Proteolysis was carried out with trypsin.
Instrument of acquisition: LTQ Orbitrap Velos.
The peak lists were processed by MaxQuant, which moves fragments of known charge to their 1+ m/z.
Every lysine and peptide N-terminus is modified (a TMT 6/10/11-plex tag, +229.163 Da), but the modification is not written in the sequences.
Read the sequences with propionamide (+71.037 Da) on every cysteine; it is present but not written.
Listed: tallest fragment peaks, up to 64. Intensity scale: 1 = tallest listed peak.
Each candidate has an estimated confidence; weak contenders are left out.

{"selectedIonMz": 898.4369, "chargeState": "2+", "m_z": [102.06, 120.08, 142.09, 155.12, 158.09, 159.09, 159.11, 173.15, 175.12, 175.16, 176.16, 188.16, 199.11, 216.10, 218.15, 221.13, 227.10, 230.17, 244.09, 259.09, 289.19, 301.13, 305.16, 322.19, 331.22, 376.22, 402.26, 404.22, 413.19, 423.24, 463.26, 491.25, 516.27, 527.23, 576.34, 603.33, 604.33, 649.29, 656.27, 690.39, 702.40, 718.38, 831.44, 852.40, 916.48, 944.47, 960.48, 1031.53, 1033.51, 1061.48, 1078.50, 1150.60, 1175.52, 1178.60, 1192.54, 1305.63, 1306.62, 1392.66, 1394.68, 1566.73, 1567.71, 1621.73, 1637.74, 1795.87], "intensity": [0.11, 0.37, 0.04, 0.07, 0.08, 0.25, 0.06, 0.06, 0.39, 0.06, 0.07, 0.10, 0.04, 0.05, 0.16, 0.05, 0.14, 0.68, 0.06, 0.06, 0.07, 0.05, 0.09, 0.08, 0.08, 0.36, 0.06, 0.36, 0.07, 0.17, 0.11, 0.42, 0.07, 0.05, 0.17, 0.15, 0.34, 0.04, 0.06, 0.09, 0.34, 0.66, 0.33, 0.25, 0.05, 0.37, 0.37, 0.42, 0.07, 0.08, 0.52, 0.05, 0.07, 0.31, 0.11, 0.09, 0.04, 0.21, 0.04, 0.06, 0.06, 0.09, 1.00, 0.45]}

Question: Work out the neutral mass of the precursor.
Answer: The value is 1794.859 Da, the product of (m/z − 1.00728) and 2.

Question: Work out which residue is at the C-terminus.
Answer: Arginine, i.e. R.

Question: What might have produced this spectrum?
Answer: CSLNPEWNETFR
Certainty: 99%
Not ruled out: none close

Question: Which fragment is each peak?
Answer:
102.06	imm. E
120.08	imm. F
158.09	y1-NH3
159.09	imm. W
175.12	y1
199.11	internal-PE-CO
216.10	internal-NE-CO
227.10	internal-PE
230.17	tag ion
244.09	internal-NE
301.13	internal-WN
305.16	y2-NH3
322.19	y2
376.22	a1
404.22	b1
413.19	internal-PEW
423.24	y3
463.26	a2
491.25	b2
527.23	internal-NPEW
576.34	a3
604.33	b3
649.29	y5-NH3
656.27	internal-PEWNE
690.39	a4
718.38	b4
852.40	y6
916.48	a6
944.47	b6
1061.48	y8-NH3
1078.50	y8
1175.52	y9-NH3
1192.54	y9
1305.63	y10
1392.66	y11
1795.87	precursor

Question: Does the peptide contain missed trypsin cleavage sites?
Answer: There are none.

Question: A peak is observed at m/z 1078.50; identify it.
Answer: What appears at m/z 1078.50 is y8, namely the last 8 residues (PEWNETFR), charge 1+.